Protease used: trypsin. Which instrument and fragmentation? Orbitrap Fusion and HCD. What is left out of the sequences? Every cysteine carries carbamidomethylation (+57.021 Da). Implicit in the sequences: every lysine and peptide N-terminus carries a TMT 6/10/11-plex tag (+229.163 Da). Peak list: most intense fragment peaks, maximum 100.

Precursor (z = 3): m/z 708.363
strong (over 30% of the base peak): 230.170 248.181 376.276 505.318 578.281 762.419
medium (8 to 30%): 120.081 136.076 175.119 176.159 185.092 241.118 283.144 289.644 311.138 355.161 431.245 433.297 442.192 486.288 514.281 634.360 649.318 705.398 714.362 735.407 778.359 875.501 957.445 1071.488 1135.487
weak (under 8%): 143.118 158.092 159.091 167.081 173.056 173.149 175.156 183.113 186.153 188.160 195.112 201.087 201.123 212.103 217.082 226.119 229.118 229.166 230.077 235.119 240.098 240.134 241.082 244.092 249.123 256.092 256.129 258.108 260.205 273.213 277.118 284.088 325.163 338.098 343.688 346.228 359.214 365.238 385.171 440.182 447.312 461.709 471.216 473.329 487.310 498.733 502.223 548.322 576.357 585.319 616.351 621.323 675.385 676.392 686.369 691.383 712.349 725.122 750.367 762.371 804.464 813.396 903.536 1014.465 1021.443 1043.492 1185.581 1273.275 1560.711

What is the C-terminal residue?
Lysine, i.e. K.

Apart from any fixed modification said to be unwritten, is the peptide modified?
Yes, report oxidation on M4.

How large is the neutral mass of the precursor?
2122.067 Da, the result of (m/z minus 1.00728) times 3.

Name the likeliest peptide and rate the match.
1. GSGM(+15.99)AEQDGGLIGAEEK, probability 0.99

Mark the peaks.
376.28 [y1], 505.32 [y2], 634.36 [y3], 705.40 [y4], 762.42 [y5], 875.50 [y6], 431.25 [b3], 578.28 [b4], 649.32 [b5], 778.36 [b6], 1021.44 [b8], 1135.49 [b10], 487.31 [y2-H2O], 616.35 [y3-H2O], 486.29 [y7-NH3²⁺], 514.28 [b4-CH4SO], 585.32 [b5-CH4SO], 714.36 [b6-CH4SO], 957.45 [b8-CH4SO], 1014.47 [b9-CH4SO], 1071.49 [b10-CH4SO], 346.23 [a2], 621.32 [a5], 750.37 [a6], 230.08 [DGG internal], 240.10 [GAE-H2O internal], 258.11 [GAE internal], 230.17 [whole tag]

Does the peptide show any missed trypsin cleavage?
Count: 0.

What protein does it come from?
Amyloid beta precursor like protein 2 (Aplp2, P15943), residues 627 to 643.

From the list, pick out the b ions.
b3, b4, b5, b6, b8 and b10.